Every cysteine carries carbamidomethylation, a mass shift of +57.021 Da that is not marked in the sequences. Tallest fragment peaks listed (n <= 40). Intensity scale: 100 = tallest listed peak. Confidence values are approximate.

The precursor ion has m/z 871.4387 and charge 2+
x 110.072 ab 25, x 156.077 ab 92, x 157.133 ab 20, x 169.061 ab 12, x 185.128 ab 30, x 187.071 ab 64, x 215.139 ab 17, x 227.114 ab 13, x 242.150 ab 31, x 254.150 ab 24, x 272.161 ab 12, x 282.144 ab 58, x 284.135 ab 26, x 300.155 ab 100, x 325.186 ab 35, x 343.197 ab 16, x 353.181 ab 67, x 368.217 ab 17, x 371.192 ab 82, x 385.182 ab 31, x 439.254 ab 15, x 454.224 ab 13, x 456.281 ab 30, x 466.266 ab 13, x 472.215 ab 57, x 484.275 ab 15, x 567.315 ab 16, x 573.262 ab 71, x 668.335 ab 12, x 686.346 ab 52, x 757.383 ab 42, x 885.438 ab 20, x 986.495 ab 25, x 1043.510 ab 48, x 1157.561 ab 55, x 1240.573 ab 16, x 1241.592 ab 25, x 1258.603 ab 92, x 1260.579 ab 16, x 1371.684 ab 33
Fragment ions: y1 +H 156.08, y2 +A 227.11, y3 +G 284.14, y4 +T 385.18, y5 +S 472.22, y6 +T 573.26, y7 +L 686.35, y8 +A 757.38, y9 +Q 885.44, y10 +T 986.50, y11 +G 1043.51, y12 +N 1157.56, y13 +T 1258.60, y14 +L 1371.68, b2 +EG 187.07, b3 +L 300.16, b4 +A 371.19, b5 +L 484.28, y7-H2O 668.34, b2-H2O 169.06, b3-H2O 282.14, b4-H2O 353.18, b5-H2O 466.27, b6-H2O 567.32, a3 272.16, a4 343.20, a5 456.28, LA-CO internal 157.13, LA internal 185.13, LT internal 215.14, GLA internal 242.15, immonium H 110.07
Likeliest peptide: EGLALTNGTQALTSTGAH
Estimated probability: 99%
Modifications: none
Elemental formula: C72H120N22O28
Mass error: -0.8 ppm
Explained intensity: 89%
Cleavages seen: 16 of 17
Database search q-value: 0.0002
Termini: one end was not made by the enzyme
Order not fixed by the main ion series: E1-G2

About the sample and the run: Proteins were cut into peptides with trypsin. Setup: Q Exactive HF, HCD.